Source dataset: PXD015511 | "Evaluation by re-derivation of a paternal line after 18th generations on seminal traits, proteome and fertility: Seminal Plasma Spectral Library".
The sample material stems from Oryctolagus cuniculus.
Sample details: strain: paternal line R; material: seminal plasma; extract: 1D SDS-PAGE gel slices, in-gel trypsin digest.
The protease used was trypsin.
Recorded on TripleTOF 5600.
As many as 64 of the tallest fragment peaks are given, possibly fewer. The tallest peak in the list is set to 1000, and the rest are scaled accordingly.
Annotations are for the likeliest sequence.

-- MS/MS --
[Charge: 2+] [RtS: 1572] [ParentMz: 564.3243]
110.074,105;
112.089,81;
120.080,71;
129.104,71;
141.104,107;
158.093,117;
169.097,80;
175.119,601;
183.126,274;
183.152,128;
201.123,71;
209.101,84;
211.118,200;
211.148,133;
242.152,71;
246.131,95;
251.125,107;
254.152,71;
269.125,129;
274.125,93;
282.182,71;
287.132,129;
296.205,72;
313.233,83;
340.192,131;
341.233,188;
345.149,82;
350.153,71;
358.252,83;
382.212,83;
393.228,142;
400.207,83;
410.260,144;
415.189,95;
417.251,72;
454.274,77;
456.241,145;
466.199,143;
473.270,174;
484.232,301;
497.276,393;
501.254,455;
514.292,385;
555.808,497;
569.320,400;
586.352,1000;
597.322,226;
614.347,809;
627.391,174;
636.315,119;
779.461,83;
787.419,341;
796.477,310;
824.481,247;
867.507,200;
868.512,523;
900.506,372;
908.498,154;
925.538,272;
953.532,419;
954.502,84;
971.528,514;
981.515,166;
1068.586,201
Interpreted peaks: 175.119 y1, 417.251 y3, 514.292 y4, 627.391 y5, 787.419 y6, 900.506 y7, 971.528 y8, 341.233 b3, 501.254 b4, 614.347 b5, 824.481 b7, 953.532 b8, 158.093 y1-17, 287.132 y2-17, 497.276 y4-17, 954.502 y8-17, 211.118 b2-17, 484.232 b4-17, 597.322 b5-17, 313.233 a3, 473.270 a4, 586.352 a5, 925.538 a8, 555.808 precursor-17(2+), 274.125 internal LC(+57.02), 112.089 immonium R-17
Possible sequences: {"RALC(+57.02)LPLER": "good, 90%"}
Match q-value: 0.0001